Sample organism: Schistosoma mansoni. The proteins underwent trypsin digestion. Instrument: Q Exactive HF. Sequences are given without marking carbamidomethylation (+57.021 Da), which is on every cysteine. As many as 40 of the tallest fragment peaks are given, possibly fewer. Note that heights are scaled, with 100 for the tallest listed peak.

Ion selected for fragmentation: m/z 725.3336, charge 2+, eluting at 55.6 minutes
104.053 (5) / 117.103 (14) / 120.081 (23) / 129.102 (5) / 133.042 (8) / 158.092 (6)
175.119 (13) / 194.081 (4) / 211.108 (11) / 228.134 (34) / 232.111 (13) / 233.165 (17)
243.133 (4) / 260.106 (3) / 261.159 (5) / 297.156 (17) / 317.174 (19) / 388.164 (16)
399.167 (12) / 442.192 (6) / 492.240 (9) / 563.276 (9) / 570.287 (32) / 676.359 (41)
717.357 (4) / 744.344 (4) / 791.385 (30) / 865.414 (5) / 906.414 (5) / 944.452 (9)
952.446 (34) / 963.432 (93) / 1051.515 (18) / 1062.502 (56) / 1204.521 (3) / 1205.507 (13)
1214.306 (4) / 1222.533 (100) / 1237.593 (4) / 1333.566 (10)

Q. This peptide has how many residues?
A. 12 residues.

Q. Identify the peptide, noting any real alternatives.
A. VQCVGDDIAWMR
Est. probability: 99%

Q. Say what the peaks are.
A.
imm M: 104.053
imm C(cam): 133.042
y1-NH3: 158.092
y1: 175.119
b2-NH3: 211.108
b2: 228.134
CV-CO internal: 232.111
CV internal: 260.106
b3: 388.164
y3: 492.240
y4: 563.276
y5: 676.359
y6: 791.385
y7: 906.414
y8: 963.432
y9: 1062.502
y10-H2O: 1204.521
y10-NH3: 1205.507
y10: 1222.533
y11-NH3: 1333.566

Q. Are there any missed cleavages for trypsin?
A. No, none.

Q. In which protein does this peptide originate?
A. phosphoenolpyruvate carboxykinase (GTP) (G4V721), residues 308 to 319.